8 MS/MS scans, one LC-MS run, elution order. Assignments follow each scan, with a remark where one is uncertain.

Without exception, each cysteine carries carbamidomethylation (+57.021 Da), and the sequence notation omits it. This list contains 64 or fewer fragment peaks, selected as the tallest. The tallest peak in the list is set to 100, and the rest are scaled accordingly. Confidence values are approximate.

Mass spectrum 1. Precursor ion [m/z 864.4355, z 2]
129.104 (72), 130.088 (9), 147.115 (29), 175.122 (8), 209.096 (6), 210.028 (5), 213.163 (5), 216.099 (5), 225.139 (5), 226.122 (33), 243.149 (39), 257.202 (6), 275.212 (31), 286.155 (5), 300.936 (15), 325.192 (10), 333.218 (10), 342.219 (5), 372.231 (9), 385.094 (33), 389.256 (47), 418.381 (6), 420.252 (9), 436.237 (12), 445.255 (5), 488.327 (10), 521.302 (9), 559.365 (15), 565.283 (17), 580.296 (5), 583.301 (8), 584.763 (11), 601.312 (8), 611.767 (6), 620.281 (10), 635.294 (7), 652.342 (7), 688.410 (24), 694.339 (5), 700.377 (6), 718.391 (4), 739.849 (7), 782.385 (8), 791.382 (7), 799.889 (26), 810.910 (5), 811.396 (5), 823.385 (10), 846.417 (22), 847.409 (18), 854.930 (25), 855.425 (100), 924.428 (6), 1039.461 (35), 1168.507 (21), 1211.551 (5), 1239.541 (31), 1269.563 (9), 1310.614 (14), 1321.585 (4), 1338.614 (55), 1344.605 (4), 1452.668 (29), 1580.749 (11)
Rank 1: REFFNETDEAVNKK as its M+1 isotope
Confidence: 99%
Explained peaks: 855.425 = precursor-NH3^2+; 129.104 = y1-H2O; 1338.614 = b11; 389.256 = y3; 243.149 = int NK; 1039.461 = b8; 1239.541 = b10; 275.212 = y2; 147.115 = y1; 1452.668 = b12; 854.930 = precursor-H2O^2+; 688.410 = y6; 1168.507 = b9; 565.283 = y10-H2O^2+; 559.365 = y5; 1310.614 = a11; 1580.749 = b13; 823.385 = b6; 620.281 = b10^2+; 488.327 = y4; 372.231 = y3-NH3; 130.088 = y1-NH3; 924.428 = b7; 611.767 = b10-NH3^2+; 257.202 = y2-H2O; 342.219 = int VNK; 580.296 = b4; 286.155 = b2; 694.339 = b5; 1211.551 = a10; 1321.585 = b11-NH3

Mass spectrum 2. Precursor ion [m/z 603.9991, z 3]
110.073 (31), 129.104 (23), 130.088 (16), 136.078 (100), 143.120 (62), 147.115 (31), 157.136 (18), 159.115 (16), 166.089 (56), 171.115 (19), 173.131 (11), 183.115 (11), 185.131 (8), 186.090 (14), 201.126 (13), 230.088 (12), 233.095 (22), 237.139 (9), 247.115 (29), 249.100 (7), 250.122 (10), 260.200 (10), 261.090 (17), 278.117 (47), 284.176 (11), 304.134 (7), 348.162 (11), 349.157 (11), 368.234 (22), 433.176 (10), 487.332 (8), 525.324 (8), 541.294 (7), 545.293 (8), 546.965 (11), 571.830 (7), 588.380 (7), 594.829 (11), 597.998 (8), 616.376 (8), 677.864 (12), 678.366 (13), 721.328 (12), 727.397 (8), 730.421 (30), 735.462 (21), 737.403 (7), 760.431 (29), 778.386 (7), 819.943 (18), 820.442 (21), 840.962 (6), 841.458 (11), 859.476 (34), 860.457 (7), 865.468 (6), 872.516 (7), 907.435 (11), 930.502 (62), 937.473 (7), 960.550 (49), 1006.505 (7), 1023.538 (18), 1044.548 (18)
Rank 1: GIGQVHVMDHPLIQHK as its M+1 isotope
Confidence: 99%
Explained peaks: 143.120 = a2; 110.073 = immonium H; 147.115 = y1; 129.104 = y1-H2O; 368.234 = y6^2+; 735.462 = y6; 820.442 = y14^2+ isotope; 171.115 = b2; 819.943 = y14^2+; 130.088 = y1-NH3; 678.366 = y11^2+ isotope; 677.864 = y11^2+; 546.965 = y14^3+; 284.176 = y2; 525.324 = y4; 727.397 = y12^2+; 937.473 = b9; 872.516 = y7

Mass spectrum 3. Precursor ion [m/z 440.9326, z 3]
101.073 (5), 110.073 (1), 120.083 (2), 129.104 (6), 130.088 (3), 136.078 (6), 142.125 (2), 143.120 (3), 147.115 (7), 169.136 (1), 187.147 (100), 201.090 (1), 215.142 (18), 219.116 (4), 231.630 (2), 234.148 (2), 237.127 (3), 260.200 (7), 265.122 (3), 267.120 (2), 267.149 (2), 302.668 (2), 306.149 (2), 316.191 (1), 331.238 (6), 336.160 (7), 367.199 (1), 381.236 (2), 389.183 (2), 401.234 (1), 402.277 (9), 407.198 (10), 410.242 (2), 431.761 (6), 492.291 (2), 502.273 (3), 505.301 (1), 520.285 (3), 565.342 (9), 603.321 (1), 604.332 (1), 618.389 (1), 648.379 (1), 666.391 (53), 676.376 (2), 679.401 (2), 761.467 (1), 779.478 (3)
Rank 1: (+26)-LGGAHAAVITAVSK
Confidence: 40%
Explained peaks: 147.115 = y1; 129.104 = y1-H2O; 130.088 = y1-NH3; 231.630 = b5^2+; 302.668 = b7^2+; 267.149 = b6^2+; 234.148 = y2; 169.136 = a2; 604.332 = b7; 110.073 = immonium H; 316.191 = y3-NH3; 618.389 = y6; 505.301 = y5

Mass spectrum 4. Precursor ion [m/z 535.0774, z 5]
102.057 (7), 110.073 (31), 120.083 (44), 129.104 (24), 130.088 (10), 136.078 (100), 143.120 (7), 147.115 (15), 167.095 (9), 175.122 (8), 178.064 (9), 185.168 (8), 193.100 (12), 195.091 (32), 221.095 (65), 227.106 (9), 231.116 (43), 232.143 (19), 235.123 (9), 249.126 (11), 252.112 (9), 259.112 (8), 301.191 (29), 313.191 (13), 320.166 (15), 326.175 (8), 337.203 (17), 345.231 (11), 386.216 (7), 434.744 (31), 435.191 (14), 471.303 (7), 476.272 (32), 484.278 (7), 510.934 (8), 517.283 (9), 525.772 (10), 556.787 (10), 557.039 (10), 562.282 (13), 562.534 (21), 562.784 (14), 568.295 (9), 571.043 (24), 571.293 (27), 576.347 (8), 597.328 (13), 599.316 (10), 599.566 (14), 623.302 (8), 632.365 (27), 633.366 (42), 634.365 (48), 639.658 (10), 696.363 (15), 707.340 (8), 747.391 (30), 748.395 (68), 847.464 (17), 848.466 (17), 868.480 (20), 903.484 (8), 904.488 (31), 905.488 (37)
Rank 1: EFIGHGIGPTMHEAPEVPHYGLPGK as its M+1 isotope
Confidence: 90%
Explained peaks: 136.078 = immonium Y; 634.365 = y6; 120.083 = immonium F; 110.073 = immonium H; 434.744 = y8^2+; 301.191 = y3; 129.104 = y1-H2O; 868.480 = y8; 696.363 = y20^3+; 147.115 = y1; 597.328 = y11^2+; 249.126 = a2; 639.658 = y18^3+; 130.088 = y1-NH3; 252.112 = int GHG; 568.295 = int PHYGL; 326.175 = int PEV; 510.934 = y14^3+; 623.302 = b6-H2O; 259.112 = b2-H2O; 484.278 = y9^2+; 386.216 = y7^2+; 471.303 = y5; 102.057 = a1

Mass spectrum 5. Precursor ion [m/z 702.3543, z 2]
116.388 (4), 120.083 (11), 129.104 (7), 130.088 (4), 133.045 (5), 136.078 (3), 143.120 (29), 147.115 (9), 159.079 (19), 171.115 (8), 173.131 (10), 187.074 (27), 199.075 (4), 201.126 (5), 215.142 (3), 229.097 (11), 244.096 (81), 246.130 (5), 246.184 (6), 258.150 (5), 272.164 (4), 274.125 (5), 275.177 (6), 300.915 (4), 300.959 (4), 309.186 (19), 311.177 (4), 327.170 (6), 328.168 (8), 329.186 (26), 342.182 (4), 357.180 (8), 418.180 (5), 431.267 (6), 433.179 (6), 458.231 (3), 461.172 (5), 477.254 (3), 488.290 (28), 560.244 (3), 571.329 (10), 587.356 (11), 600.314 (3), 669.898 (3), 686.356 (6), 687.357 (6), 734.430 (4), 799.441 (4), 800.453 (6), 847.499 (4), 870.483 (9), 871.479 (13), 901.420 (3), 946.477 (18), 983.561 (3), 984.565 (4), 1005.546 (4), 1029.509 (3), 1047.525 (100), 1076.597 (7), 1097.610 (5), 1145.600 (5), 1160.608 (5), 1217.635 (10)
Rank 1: DAGITN(-nh3)DFVGGQVK
Confidence: 75%
Explained peaks: 1047.525 = y10; 244.096 = b3; 143.120 = int GI-CO; 488.290 = y5; 187.074 = b2; 329.186 = a4; 159.079 = a2; 946.477 = y9; 587.356 = y6; 120.083 = immonium F; 1217.635 = y12; 147.115 = y1; 171.115 = int GI; 357.180 = b4; 129.104 = y1-H2O; 431.267 = y4; 246.184 = y2; 461.172 = int TN(-nh3)DF; 1160.608 = y11; 199.075 = int TN(-nh3); 734.430 = y7; 130.088 = y1-NH3; 272.164 = int GIT; 342.182 = int VGGQ; 600.314 = y12-H2O^2+; 458.231 = b5; 215.142 = int IT; 1029.509 = y10-H2O

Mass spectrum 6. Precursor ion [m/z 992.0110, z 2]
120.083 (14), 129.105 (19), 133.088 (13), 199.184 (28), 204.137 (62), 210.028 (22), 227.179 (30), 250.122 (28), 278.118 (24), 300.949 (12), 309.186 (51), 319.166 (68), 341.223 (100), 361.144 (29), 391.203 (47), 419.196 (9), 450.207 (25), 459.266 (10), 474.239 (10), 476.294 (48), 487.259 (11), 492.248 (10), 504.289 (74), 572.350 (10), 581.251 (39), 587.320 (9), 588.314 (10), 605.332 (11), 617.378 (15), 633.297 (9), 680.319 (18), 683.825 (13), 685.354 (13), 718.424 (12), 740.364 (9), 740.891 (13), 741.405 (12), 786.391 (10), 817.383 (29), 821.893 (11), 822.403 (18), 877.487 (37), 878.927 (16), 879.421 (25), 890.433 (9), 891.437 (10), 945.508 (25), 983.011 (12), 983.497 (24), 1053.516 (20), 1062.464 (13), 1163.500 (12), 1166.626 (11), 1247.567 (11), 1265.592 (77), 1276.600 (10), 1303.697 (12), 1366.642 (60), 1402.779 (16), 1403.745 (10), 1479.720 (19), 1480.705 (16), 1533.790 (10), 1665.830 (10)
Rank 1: LLNYITPDHVHVMMN(deam)GK
Confidence: 99%
Explained peaks: 341.223 = b3; 1265.592 = y11; 504.289 = b4; 319.166 = y3; 204.137 = y2; 1366.642 = y12; 476.294 = a4; 391.203 = int LNY; 581.251 = y5; 227.179 = b2; 817.383 = y7; 199.184 = a2; 250.122 = int NY-CO; 450.207 = y4; 278.118 = int NY; 983.497 = precursor-NH3^2+; 1053.516 = y9; 1479.720 = y13; 129.105 = y1-H2O; 680.319 = y6; 878.927 = y15^2+; 1402.779 = b12; 617.378 = b5; 683.825 = y12^2+; 685.354 = int PDHVHV; 1303.697 = b11; 983.011 = precursor-H2O^2+; 718.424 = b6; 821.893 = y14^2+; 487.259 = b4-NH3; 1166.626 = b10; 633.297 = y11^2+; 740.364 = y13^2+; 890.433 = b15^2+

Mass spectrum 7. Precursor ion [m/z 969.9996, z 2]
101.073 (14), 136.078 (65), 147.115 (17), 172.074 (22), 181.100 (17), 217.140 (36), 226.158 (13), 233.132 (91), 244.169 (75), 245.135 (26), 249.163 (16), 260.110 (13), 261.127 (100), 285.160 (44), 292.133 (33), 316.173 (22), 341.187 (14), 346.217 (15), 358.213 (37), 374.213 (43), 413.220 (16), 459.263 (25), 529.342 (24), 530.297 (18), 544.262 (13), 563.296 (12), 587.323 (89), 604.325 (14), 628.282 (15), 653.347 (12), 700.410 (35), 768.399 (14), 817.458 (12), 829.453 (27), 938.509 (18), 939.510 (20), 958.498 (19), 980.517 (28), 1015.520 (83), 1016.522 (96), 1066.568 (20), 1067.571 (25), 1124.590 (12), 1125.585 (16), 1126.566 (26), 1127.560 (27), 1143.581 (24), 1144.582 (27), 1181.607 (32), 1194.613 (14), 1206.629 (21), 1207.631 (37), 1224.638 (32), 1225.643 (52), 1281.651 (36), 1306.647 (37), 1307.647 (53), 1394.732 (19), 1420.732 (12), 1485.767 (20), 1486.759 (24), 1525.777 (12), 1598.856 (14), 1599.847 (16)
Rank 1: NGIQMLSDVYNSSPTALK as its M+1 isotope
Confidence: 99%
Explained peaks: 136.078 = immonium Y; 285.160 = b3; 1281.651 = y12; 980.517 = y9; 529.342 = y5; 172.074 = b2; 1394.732 = y13; 147.115 = y1; 413.220 = b4; 1194.613 = y11; 101.073 = immonium Q; 544.262 = b5; 1525.777 = y14; 817.458 = y8

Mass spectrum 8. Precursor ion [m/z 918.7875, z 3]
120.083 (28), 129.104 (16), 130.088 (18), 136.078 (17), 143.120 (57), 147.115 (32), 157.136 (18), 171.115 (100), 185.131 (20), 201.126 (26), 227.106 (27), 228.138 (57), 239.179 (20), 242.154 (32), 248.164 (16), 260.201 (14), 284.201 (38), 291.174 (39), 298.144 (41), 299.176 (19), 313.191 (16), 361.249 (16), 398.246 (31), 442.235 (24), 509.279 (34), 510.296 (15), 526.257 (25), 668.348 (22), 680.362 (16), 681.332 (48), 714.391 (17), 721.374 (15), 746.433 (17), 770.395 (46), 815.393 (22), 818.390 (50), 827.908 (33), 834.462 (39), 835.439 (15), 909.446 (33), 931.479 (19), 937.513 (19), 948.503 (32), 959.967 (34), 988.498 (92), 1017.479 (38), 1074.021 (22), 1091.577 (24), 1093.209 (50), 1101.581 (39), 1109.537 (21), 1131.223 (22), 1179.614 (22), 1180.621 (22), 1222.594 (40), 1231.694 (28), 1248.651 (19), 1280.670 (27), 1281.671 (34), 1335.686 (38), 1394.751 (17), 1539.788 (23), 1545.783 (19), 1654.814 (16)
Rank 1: KYEAEEALEN(deam)GANEIDMVMNIGALK as its M+1 isotope
Confidence: 30%
Could also be: KYEAEEALENGAN(deam)EIDMVMNIGALK as its M+1 isotope [10%]
Explained peaks, taking the likeliest candidate: 1222.594 = y23-H2O^2+; 147.115 = y1; 1091.577 = y10; 130.088 = y1-NH3; 136.078 = immonium Y; 746.433 = y7; 260.201 = y2

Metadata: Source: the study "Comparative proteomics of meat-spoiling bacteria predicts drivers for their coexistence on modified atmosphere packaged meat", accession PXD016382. Sample details: material: bacterial cells; medium: meat simulation medium; time: exponential growth phase. Digest: trypsin. The mass spectrometer used was Q Exactive HF-X, with HCD as the fragmentation method.